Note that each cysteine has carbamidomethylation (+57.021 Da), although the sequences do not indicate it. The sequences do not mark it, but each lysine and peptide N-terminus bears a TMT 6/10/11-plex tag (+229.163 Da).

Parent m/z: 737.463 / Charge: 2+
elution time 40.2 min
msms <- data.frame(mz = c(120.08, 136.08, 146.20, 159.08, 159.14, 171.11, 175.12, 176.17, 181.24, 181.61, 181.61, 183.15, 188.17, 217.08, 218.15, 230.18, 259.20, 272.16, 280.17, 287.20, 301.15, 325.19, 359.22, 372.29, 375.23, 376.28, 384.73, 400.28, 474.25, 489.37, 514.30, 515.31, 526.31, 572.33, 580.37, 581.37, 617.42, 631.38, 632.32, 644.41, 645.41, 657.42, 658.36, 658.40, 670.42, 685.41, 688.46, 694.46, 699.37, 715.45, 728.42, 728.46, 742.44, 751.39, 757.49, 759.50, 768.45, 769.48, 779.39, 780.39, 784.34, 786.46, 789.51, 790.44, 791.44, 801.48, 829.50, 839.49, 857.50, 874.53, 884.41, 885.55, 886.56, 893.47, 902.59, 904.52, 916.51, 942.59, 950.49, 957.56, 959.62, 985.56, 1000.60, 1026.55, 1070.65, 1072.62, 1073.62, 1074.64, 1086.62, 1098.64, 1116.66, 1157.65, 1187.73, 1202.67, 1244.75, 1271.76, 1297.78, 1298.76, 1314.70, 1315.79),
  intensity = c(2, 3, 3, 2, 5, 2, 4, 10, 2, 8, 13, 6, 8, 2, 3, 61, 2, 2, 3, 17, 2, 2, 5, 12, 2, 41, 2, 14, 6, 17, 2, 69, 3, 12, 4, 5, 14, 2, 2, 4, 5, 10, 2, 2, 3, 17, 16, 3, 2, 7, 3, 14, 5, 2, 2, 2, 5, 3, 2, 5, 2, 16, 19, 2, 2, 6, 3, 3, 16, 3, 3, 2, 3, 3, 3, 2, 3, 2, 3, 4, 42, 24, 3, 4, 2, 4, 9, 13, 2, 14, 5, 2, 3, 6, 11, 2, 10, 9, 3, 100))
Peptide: GIDGLTAQLK 0.99
PTMs: only the fixed ones
Molecular formula: C60[13C]8H118N14[15N]2O19
Calculated monoisotopic mass: 1472.8968 Da
From protein: Intermembrane phospholipid transport system binding protein MlaC (mlaC, P0ADV7)
Location: 189-198
Organism: Escherichia coli
Fragment assignments:
259.20: a1
287.20: b1
372.29: a2
376.28: y1
400.28: b2
489.37: y2
515.31: b3
572.33: b4
617.42: y3
657.42: a5
685.41: b5
688.46: y4
728.46: prec-H2O++
768.45: b6-H2O
786.46: b6
789.51: y5
829.50: a7
839.49: b7-H2O
857.50: b7
902.59: y6
942.59: y7-NH3
957.56: a8
959.62: y7
985.56: b8
1070.65: a9
1074.64: y8
1098.64: b9
1187.73: y9

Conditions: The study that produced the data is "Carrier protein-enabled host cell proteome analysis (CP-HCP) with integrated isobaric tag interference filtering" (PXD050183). Source species: Escherichia coli. DH5-alpha E. coli grown in LB, lysed, trypsin-digested, TMT-labelled and multiplexed with varying carrier proteome and BSA; analysed on Orbitrap Fusion by data-dependent MS2 or SPS-MS3 with real-time search. Sample conditions: strain: DH5-alpha; material: cell lysate digest; medium: LB broth. Proteolysis was carried out with trypsin. Instrument: Orbitrap Fusion (fragmentation by HCD).